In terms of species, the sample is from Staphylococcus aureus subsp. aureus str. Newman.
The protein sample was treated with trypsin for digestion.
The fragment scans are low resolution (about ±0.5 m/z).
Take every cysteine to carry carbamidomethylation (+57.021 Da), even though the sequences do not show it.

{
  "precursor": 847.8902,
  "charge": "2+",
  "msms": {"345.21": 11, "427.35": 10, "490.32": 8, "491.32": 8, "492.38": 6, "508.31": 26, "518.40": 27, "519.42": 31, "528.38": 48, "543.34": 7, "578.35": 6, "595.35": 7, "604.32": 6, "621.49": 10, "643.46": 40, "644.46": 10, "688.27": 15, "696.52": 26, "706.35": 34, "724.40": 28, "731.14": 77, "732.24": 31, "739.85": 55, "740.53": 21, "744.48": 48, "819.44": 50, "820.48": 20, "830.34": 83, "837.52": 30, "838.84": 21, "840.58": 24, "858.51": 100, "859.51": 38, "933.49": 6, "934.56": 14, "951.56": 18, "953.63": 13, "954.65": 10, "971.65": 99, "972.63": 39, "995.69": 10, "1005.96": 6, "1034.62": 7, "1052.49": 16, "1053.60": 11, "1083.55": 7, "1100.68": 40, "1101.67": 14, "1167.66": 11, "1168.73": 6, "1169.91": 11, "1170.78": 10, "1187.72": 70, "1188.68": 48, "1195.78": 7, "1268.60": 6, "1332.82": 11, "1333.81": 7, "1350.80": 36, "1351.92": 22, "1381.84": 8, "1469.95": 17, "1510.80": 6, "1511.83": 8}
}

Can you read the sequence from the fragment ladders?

The uncharged mass of the precursor at m/z 847.8902 (2+) is 1693.766 Da.

Start at 19.018 (water plus a proton) and follow the y series from the C-terminus:
y? 427.35: +408.33 = an unresolved gap
y? 528.38: +101.03 = T
y? 643.46: +115.08 = D
y? 744.48: +101.02 = T
y? 858.51: +114.03 = N
y? 971.65: +113.14 = L/I
y? 1100.68: +129.03 = E
y? 1187.72: +87.04 = S
y? 1350.80: +163.08 = Y
The whole peptide (MH+) lies 343.97 above the last y ion, matching an unresolved gap

Here is the b series, read from the N-terminus and starting from a proton (1.007):
b? 345.21: +344.20 = an unresolved gap
b? 508.31: +163.10 = Y
b? 595.35: +87.04 = S
b? 724.40: +129.05 = E
b? 837.52: +113.12 = L/I
b? 951.56: +114.04 = N
b? 1052.49: +100.93 = T
b? 1167.66: +115.17 = D
b? 1268.60: +100.94 = T
b? 1381.84: +113.24 = L/I
b? 1510.80: +128.96 = E
Delta (MH+ - H2O - last b): 165.96 = an unresolved gap

Putting the steps together: <344.20>YSELNTDTLE<165.96>. This is not a full sequence. Any L could be I.

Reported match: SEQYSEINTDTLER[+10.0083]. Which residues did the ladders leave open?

Gap 344.20 -> SEQ (344.133)
Gap 165.96 -> R[+10.0083] (166.109)
Peptide mass: 1693.767 Da (calculated).

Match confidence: 99%
Labelled peaks:
345.21,b3
427.35,y3
490.32,b4-H2O
508.31,b4
528.38,y4
578.35,b5-NH3
595.35,b5
643.46,y5
644.46,y5 M+1
706.35,b6-H2O
724.40,b6
739.85,y12²⁺
744.48,y6
819.44,b7-H2O
837.52,b7
838.84,precursor-H2O²⁺
840.58,y7-H2O
858.51,y7
859.51,y7 M+1
933.49,b8-H2O
934.56,b8-NH3
951.56,b8
953.63,y8-H2O
971.65,y8
972.63,y8 M+1
1034.62,b9-H2O
1052.49,b9
1053.60,b9 M+1
1083.55,y9-NH3
1100.68,y9
1101.67,y9 M+1
1167.66,b10
1168.73,b10 M+1
1187.72,y10
1188.68,y10 M+1
1268.60,b11
1332.82,y11-H2O
1350.80,y11
1351.92,y11 M+1
1381.84,b12
1510.80,b13